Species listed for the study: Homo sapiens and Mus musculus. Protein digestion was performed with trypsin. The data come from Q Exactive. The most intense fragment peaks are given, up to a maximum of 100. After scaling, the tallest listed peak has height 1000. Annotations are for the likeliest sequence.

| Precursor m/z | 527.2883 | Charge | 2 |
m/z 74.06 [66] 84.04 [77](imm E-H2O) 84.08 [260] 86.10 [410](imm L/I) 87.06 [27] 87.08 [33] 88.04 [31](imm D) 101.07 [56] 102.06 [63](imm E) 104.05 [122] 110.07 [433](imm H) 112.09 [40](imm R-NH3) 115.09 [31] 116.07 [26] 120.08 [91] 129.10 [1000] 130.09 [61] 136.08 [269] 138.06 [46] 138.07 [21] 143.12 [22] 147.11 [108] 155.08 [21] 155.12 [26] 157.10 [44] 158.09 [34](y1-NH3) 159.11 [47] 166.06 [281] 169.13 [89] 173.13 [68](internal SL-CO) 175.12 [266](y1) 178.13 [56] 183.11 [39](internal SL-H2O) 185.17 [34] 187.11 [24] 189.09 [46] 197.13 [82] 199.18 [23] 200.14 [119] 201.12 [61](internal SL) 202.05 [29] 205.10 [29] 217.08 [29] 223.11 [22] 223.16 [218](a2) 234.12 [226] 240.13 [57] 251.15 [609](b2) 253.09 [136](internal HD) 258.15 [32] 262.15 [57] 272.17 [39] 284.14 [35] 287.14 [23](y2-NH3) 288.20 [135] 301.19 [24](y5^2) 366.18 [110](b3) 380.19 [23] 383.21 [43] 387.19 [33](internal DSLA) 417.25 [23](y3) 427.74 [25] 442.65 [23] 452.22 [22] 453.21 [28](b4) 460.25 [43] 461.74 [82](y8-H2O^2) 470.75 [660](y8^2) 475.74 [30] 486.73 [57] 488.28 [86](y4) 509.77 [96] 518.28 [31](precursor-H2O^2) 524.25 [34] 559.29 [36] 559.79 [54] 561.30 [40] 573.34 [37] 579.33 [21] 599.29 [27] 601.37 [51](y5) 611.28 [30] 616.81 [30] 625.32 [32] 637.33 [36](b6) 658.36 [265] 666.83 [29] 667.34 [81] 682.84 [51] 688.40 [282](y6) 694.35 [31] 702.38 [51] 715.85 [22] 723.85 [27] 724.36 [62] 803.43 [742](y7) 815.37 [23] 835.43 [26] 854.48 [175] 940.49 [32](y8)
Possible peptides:
- LHDSLAIER, 99%
Modifications: none; Elemental formula: C45H76N14O15; Monoisotopic mass: 1052.5615 Da; Mass error: +0.6 ppm; Bonds covered: 7 of 8; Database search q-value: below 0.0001; Protein: Signal peptidase complex subunit 2 (SPCS2, Q15005); Taxon: Homo sapiens; Precursor neutral mass: 1052.562 Da